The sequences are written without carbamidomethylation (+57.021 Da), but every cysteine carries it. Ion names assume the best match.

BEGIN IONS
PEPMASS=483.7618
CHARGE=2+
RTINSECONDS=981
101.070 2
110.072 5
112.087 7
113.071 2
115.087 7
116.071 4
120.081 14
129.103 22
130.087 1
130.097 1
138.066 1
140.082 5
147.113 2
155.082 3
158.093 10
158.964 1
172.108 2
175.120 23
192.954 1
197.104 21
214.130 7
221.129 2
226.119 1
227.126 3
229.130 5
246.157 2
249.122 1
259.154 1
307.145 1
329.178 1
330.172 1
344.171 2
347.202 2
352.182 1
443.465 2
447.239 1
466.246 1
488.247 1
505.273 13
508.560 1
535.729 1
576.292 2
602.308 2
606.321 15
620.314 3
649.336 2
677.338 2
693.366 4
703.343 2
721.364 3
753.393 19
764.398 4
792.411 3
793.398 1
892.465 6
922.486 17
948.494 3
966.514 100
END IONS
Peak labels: 175.120 is y1 +R, 246.157 is y2 +A, 347.202 is y3 +T, 505.273 is y5 +GT, 606.321 is y6 +T, 753.393 is y7 +F, 214.130 is b2 +GR, 620.314 is b6, 721.364 is b7 +T, 792.411 is b8 +A, 158.093 is y1-NH3, 229.130 is y2-NH3, 488.247 is y5-NH3, 892.465 is y8-NH3, 197.104 is b2-NH3, 344.171 is b3-NH3, 602.308 is b6-H2O, 352.182 is b7-H2O^2+, 693.366 is a7, 966.514 is p, 221.129 is internal FT-CO, 249.122 is internal FT, 112.087 is immonium R-NH3, 120.081 is immonium F
What it could be: {"GRFTGTTAR": "confident, 99%"}
PTMs: none
Formula: C40H67N15O13
Calculated mass: 965.5043 Da
Intensity explained: 71%
Backbone bonds with an ion: 6 of 8
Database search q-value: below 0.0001
Residues whose order the peaks leave open: G1-R2, G5-T6

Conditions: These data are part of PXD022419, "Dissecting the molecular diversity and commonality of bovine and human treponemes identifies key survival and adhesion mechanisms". Experimental condition: material: cell pellet. Enzymatic digestion was performed using trypsin. The instrument in this experiment was Q Exactive.